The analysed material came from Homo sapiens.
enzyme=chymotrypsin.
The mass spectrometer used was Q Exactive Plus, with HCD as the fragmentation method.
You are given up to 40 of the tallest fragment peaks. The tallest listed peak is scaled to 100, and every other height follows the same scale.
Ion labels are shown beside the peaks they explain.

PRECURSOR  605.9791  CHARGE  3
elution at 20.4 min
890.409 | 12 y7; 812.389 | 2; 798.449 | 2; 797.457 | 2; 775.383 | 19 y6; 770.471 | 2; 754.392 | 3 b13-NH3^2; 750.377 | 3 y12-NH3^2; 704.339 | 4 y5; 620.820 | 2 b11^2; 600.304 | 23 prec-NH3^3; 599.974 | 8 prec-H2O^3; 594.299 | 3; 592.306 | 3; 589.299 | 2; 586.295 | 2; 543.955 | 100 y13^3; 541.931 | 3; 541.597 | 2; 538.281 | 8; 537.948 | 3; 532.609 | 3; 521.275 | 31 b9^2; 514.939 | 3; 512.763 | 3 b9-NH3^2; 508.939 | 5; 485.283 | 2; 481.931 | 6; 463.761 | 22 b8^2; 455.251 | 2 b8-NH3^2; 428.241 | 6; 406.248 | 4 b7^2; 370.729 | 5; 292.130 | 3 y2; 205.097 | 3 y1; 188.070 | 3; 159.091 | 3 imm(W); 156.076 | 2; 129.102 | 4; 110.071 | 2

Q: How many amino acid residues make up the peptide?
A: The peptide is 15 residues long.

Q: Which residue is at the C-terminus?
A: Tryptophan (W).

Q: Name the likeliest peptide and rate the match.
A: ADLARRKDDAQQRSW
Assignment confidence: very strong, 99%